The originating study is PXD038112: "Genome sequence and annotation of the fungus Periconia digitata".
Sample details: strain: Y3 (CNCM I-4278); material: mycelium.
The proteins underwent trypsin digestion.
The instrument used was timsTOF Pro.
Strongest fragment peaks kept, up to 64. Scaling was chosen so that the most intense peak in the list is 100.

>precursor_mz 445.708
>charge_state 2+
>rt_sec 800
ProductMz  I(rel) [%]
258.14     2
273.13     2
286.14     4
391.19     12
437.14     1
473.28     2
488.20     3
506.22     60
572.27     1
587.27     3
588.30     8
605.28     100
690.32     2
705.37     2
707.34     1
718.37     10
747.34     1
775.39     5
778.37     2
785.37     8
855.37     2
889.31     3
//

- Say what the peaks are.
  m/z 258.14: a3
m/z 286.14: b3
m/z 391.19: y3
m/z 488.20: y4-H2O
m/z 506.22: y4
m/z 587.27: y5-H2O
m/z 605.28: y5
m/z 718.37: y6
m/z 775.39: y7

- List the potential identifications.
  1. DGLVDTDR [0.99]

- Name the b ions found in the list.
  b3.

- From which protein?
  Major facilitator superfamily (MFS) profile domain-containing protein (PDIGIT_LOCUS10525, A0A9W4XMV5), residues 524 to 531.

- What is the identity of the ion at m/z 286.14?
  The peak at m/z 286.14 comes from b3, that is, the first 3 residues (DGL), charge 1+.